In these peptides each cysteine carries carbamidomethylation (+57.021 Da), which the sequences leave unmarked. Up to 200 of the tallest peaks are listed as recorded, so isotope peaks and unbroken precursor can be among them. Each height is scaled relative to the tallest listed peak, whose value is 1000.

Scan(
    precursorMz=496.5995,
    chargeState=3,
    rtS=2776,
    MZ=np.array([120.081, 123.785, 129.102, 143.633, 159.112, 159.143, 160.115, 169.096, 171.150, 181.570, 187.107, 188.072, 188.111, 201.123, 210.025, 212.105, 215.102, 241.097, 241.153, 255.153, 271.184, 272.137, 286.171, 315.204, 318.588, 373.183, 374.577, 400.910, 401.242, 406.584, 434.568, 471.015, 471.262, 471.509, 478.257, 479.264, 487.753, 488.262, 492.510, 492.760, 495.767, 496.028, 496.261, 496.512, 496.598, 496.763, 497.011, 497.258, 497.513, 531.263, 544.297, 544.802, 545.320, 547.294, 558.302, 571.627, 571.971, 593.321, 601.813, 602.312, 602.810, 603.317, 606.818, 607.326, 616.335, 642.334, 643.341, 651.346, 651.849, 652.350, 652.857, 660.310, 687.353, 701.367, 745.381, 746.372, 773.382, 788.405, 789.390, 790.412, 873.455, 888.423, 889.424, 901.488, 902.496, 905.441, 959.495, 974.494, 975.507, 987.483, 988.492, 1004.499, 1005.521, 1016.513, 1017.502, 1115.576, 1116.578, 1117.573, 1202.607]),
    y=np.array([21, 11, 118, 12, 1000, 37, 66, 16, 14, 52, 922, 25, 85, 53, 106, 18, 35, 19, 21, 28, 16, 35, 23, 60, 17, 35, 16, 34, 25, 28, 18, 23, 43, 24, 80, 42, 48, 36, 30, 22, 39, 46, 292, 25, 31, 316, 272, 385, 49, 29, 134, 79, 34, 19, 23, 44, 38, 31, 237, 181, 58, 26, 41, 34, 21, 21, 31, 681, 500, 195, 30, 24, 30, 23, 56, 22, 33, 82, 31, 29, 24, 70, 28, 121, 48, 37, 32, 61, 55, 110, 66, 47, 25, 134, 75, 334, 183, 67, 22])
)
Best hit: SVVDLTCRLEKPA
Match confidence: very strong, 99%
Modifications: only the fixed ones; Formula: C63H110N18O21S; Monoisotopic mass: 1486.7814 Da; Intensity explained: 51%; Cleavages seen: 7 of 12; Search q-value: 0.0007; Source protein: Glyceraldehyde-3-phosphate dehydrogenase (GAPDH, P04406); Protein positions: 241-253; Protein's organism: Homo sapiens; Precursor neutral mass: 1486.777 Da
Ion assignments: {"315.204": "y3", "873.455": "y7", "974.494": "y8", "487.753": "y8^2+", "544.297": "y9^2+", "1202.607": "y10", "601.813": "y10^2+", "434.568": "y11^3+", "187.107": "b2", "286.171": "b3", "651.346": "b11^2+", "169.096": "b2-H2O", "642.334": "b11-H2O^2+", "159.112": "a2", "496.598": "p^3+", "215.102": "internal VD", "531.263": "internal LTCR", "160.115": "a2 iso1", "188.111": "b2 iso1", "544.802": "y9^2+ iso1", "602.312": "y10^2+ iso1", "602.810": "y10^2+ iso2", "651.849": "b11^2+ iso1", "652.350": "b11^2+ iso2", "652.857": "b11^2+ iso3", "975.507": "y8 iso1"}

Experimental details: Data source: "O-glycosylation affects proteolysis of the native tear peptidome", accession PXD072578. Organism(s): Homo sapiens. Endogenous (native) tear fluid peptides were profiled to characterise circulating O-glycopeptides and how O-glycan proximity affects proteolytic cleavage. Tear fluid from two individual donors and one pooled sample was analysed label-free without enzymatic digestion. Conditions of this sample: material: tear fluid; extract: endogenous peptides (10 kDa filtrate). No protease was added before measurement. Instrument and fragmentation method: Orbitrap Eclipse, HCD.